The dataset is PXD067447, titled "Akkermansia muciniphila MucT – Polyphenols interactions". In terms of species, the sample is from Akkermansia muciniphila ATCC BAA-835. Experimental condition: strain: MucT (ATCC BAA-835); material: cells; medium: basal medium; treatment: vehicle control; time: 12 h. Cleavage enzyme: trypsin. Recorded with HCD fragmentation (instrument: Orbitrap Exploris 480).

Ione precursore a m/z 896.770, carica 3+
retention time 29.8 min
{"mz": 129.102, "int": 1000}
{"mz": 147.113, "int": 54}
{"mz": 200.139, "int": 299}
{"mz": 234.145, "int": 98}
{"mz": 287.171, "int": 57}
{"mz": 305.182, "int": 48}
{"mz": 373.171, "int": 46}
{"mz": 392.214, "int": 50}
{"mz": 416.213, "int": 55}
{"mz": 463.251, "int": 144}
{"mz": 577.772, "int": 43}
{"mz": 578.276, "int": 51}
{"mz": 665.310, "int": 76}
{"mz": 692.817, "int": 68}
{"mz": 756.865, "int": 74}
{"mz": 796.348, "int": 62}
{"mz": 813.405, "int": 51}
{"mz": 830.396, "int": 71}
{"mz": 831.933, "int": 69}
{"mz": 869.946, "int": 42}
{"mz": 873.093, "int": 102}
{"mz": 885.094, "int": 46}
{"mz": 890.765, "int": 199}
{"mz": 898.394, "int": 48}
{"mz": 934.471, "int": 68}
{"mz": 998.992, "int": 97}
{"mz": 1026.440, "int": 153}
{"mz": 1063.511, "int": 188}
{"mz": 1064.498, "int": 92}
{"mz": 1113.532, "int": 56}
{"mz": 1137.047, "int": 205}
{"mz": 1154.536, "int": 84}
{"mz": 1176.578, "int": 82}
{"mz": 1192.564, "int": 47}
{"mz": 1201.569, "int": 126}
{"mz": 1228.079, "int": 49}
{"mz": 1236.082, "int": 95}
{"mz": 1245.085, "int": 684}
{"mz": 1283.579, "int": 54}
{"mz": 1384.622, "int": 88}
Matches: {"AKSEFEEELLKTEKETMSDASASK": "99%"}
Theoretical neutral mass: 2687.2848 Da | Bond coverage: 21 of 23 | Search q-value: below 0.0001 | Source protein: Sec-independent protein translocase protein TatA (tatA, B2UMD4) | Protein positions: 48-71 | Observed mass: 2687.288 Da | Order taken from the database: F5-E6, E15-T16
Ion assignments: 147.113: y1, 234.145: y2, 305.182: y3, 392.214: y4, 463.251: y5, 578.276: y6, 665.310: y7, 796.348: y8, 1026.440: y10, 1154.536: y11, 577.772: y11(2+), 1283.579: y12, 1384.622: y13, 692.817: y13(2+), 756.865: y14(2+), 813.405: y15(2+), 869.946: y16(2+), 934.471: y17(2+), 998.992: y18(2+), 1137.047: y20(2+), 1201.569: y21(2+), 1245.085: y22(2+), 830.396: y22(3+), 873.093: y23(3+), 200.139: b2, 287.171: b3, 416.213: b4, 1176.578: b10, 831.933: b14(2+), 1113.532: b19(2+), 1192.564: b21(2+), 1228.079: b22(2+), 129.102: y1-H2O, 1236.082: y22-H2O(2+), 890.765: parent-H2O(3+)